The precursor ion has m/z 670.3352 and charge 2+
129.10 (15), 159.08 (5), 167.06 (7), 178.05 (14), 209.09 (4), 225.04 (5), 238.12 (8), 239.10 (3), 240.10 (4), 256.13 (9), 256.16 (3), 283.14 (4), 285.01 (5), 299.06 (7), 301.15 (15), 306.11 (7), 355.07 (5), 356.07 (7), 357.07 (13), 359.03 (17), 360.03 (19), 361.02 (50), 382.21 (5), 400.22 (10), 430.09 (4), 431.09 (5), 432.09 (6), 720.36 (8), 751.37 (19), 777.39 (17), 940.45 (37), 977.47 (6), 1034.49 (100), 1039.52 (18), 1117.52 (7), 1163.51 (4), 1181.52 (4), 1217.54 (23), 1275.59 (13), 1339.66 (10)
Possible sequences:
1. D[+57.0215]KVYGPGNAYAK (prob. 0.25)
2. [+57.0215]-DKVYGPGNAYAK (prob. 0.05)
3. DK[+57.0215]VYGPGNAYAK (prob. 0.05)
The peaks do not settle the modification site.
Measured neutral mass: 1338.656 Da
Matched peaks (first sequence): 720.36 -> y7; 777.39 -> y8; 940.45 -> y9; 1039.52 -> y10; 301.15 -> b2; 400.22 -> b3; 129.10 -> y1-18; 283.14 -> b2-18; 382.21 -> b3-18; 1339.66 -> p

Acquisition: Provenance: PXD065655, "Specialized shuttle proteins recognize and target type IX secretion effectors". Species of origin: Flavobacterium johnsoniae. Sample details: strain: CJ1827 (streptomycin-resistant derivative of ATCC 17061); material: cell lysate; medium: Casitone Yeast Extract (CYE); extract: anti-GFP co-immunoprecipitation after DSSO cross-linking. The enzyme used for digestion was trypsin. Acquisition instrument: Q Exactive Plus. Where isotope peaks gave a fragment's charge, it was converted to its singly charged m/z.